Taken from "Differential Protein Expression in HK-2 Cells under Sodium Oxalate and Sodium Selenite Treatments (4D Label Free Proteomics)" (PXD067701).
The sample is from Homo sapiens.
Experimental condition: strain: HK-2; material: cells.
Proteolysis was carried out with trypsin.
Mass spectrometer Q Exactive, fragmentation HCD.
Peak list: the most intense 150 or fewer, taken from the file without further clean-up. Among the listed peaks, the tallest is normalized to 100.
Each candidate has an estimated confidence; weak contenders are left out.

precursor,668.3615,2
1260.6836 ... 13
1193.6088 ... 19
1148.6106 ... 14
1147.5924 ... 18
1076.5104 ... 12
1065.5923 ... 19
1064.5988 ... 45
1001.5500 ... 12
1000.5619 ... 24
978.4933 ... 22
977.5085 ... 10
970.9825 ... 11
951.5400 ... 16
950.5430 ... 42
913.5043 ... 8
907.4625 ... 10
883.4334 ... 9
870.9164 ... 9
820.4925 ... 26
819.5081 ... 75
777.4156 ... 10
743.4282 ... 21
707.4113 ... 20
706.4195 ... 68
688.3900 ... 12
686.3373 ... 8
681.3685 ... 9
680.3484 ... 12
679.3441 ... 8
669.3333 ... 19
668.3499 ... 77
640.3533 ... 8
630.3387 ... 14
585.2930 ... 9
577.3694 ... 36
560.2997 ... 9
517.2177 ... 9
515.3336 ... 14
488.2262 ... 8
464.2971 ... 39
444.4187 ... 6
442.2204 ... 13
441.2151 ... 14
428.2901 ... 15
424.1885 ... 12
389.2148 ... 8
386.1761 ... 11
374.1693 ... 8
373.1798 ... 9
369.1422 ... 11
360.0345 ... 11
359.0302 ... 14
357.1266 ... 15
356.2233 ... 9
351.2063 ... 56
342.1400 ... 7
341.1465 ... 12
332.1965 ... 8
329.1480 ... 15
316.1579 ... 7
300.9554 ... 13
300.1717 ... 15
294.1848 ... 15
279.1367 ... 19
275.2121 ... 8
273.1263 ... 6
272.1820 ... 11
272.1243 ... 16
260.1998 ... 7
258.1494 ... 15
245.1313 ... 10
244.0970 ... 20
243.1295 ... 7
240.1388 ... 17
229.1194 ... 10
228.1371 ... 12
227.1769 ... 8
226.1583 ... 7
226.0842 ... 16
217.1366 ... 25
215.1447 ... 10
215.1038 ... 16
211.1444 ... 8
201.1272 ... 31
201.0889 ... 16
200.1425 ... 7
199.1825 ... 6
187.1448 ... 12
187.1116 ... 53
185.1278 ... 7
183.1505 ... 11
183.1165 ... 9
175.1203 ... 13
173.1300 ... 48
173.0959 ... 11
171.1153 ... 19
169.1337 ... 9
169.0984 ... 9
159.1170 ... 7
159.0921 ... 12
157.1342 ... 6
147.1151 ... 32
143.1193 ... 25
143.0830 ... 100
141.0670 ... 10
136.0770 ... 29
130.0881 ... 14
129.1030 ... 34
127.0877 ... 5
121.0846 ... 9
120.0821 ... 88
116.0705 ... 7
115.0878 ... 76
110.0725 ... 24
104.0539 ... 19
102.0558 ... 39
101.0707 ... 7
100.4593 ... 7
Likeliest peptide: AAENMLEILGFK (confidence 0.99)
Modified residues: none; Share of listed intensity explained: 41%; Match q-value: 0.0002; Source protein: Double-stranded RNA-binding protein Staufen homolog 1 (STAU1, O95793); Protein positions: 344-355; Organism: Homo sapiens; Measured neutral mass: 1334.708 Da; Residues whose order the peaks leave open: none
Explained peaks:
mz,ion
147.1151,y1
294.1848,y2
351.2063,y3
464.2971,y4
577.3694,y5
706.4195,y6
819.5081,y7
950.5430,y8
1064.5988,y9
1193.6088,y10
143.0830,b2
272.1243,b3
386.1761,b4
517.2177,b5
129.1030,y1-H2O
130.0881,y1-NH3
688.3900,y6-H2O
369.1422,b4-NH3
115.0878,a2
356.2233,internal-LEI
488.2262,internal-ENML
102.0558,E immonium
104.0539,M immonium
120.0821,F immonium
121.0846,F immonium M+1
273.1263,b3 M+1
951.5400,y8 M+1